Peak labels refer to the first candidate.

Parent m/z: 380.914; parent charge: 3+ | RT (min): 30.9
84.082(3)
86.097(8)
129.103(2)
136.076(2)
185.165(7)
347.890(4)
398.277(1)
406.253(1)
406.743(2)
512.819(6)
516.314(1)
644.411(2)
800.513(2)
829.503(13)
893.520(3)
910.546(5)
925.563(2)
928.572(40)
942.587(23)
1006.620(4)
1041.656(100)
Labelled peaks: 516.314 = y(4); 644.411 = y(5); 800.513 = y(6); 928.572 = y(7); 1041.656 = y(8); 347.890 = y(8)³⁺; 512.819 = y(8)-NH3²⁺; 1006.620 = b(8)-NH3; 185.165 = a(2); 84.082 = Imm-K-NH3; 86.097 = Imm-L/I
Peptide: VLQRKLREV (very strong)
PTMs: none
Monoisotopic mass: 1139.7139 Da
Intensity explained: 77%
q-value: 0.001
Protein match: Utrophin (UTRN, P46939)
Location: 1419-1427
Precursor neutral mass: 1139.720 Da

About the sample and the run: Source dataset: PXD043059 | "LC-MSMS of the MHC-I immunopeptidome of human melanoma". Derived from Homo sapiens. Experimental condition: extract: MHC class I immunoprecipitated peptides. No digest: the peptides were measured without adding a protease. MS/MS acquired on orbitrap.